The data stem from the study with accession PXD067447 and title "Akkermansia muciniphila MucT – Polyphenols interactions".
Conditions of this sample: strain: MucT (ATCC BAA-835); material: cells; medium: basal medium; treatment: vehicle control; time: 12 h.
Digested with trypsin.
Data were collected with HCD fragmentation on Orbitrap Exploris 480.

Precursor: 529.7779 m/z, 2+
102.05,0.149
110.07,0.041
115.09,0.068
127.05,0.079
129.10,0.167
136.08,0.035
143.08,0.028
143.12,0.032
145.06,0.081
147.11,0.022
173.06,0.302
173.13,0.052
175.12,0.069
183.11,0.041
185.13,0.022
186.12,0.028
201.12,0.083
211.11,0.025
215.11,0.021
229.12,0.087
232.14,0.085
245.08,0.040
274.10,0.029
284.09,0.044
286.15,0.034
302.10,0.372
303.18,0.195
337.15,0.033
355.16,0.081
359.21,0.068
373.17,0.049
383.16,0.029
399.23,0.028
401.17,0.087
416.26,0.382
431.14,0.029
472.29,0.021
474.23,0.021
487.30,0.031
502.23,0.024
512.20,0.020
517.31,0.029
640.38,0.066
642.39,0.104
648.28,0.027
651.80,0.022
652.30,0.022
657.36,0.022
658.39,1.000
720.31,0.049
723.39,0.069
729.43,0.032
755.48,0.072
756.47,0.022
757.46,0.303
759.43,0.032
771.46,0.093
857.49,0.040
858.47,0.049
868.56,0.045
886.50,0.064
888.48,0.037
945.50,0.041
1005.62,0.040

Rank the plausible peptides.
GDEVEIIAGR (confident, 99%)

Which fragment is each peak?
ion	m/z
E immonium	102.05
a2	145.06
b2	173.06
y1	175.12
int(IA)	185.13
int(EV-CO)	201.12
int(EV-H2O)	211.11
y2-NH3	215.11
int(EV)	229.12
y2	232.14
int(DE)	245.08
a3	274.10
b3-H2O	284.09
y3-NH3	286.15
b3	302.10
y3	303.18
a4	373.17
b4-H2O	383.16
y4-NH3	399.23
b4	401.17
y4	416.26
b5-H2O	512.20
y6-H2O	640.38
y6	658.39
y7	757.46
y8	886.50
Likely interfering peptide: AADTSHHIIGLIPSR, charge 3, m/z 529.96; its peaks: b2 143.08, y3 359.21, y4 472.29, y6 642.39, b7 720.31, y7 755.48, y8 868.56, y9 1005.62